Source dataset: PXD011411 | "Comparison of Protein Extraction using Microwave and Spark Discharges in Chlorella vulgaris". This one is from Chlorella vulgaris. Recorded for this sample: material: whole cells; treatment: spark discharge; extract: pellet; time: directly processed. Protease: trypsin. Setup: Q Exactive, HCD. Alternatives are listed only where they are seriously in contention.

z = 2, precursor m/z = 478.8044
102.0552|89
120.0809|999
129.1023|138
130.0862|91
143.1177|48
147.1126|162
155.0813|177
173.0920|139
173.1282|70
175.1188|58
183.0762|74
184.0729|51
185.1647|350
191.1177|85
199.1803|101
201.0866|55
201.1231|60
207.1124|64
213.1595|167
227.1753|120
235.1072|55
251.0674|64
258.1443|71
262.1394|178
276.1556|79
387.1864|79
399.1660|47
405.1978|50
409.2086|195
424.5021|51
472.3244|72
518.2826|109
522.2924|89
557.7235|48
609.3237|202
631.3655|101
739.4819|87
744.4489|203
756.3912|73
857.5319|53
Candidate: VLLLLEEK
Probability: 0.99
Explained intensity: 35%
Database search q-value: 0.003
Protein: glutathione dehydrogenase (ascorbate) (D9Q98_010276, A0A9D4TJU1)
Organism: Chlorella vulgaris
Precursor neutral mass: 955.594 Da
Peptide ends: one end was not made by the enzyme
Residues the ladder does not order: none
What each peak is: 147.1126 (y1), 276.1556 (y2), 405.1978 (y3), 518.2826 (y4), 631.3655 (y5), 744.4489 (y6), 857.5319 (y7), 213.1595 (b2), 129.1023 (y1-H2O), 130.0862 (y1-NH3), 258.1443 (y2-H2O), 387.1864 (y3-H2O), 185.1647 (a2), 102.0552 (E immonium)